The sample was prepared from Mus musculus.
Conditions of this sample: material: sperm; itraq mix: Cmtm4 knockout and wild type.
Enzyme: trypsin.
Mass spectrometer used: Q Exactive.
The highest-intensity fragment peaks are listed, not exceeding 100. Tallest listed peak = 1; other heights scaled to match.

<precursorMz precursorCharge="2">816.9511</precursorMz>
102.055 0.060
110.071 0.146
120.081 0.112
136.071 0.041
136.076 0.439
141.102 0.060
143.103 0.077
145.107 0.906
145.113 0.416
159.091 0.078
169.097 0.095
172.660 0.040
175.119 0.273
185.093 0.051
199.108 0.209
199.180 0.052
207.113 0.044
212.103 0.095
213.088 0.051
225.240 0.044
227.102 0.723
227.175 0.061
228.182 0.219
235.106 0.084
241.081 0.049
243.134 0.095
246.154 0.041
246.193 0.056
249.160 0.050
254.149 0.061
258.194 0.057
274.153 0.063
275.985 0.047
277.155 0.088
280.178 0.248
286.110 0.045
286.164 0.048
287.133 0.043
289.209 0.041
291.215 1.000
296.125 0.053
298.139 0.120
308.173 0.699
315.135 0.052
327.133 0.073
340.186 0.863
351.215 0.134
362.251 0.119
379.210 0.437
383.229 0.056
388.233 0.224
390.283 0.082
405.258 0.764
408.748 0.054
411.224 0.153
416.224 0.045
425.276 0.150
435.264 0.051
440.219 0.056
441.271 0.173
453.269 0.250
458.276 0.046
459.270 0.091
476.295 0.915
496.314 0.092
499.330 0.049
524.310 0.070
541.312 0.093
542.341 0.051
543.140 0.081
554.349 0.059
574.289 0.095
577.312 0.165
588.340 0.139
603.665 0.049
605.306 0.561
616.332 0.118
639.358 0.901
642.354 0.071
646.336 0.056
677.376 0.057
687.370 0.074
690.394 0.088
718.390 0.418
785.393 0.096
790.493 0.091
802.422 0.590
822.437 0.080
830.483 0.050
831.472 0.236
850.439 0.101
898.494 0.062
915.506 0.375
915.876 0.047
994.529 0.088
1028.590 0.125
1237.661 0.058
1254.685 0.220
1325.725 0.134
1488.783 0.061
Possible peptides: {"[iTRAQ4plex]-YAPELLYYANK[iTRAQ4plex]": "confident, 99%"}
Calculated mass: 1631.8803 Da
Explained intensity: 69%
Bond coverage: 9 of 10
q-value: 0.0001
From protein: Albumin (ALB, P02769)
Location: 173-183
Peptide ends: one end was not made by the enzyme
Order not fixed by the main ion series: P3-E4
Peak labels: y1 = 291.215 | y3 = 476.295 | y4 = 639.358 | int(PEL) = 340.186 | y2 = 405.258 | int(PE) = 227.102 | b1 = 308.173 | y5 = 802.422 | b4 = 605.306 | imm Y = 136.076 | b2 = 379.210 | b5 = 718.390 | y6 = 915.506 | int(PELL) = 453.269 | a1 = 280.178 | b6 = 831.472 | y2-NH3 = 388.233 | y9 = 1254.685 | int(PE-CO) = 199.108 | a4 = 577.312 | int(APEL) = 411.224 | y10 = 1325.725 | a2 = 351.215 | y7 = 1028.590 | int(APE) = 298.139 | int(PELLY) = 616.332 | y5-NH3 = 785.393 | int(EL) = 243.134 | int(AP) = 169.097 | y3-NH3 = 459.270 | a5 = 690.394 | b7 = 994.529 | int(LY) = 277.155 | int(YA) = 235.106 | int(YY) = 327.133 | int(LL) = 227.175 | int(AP-CO) = 141.102 | imm E = 102.055 | y9-NH3 = 1237.661 | int(LYY) = 440.219 | int(LL-CO) = 199.180 | int(LY-CO) = 249.160 | int(YA-CO) = 207.113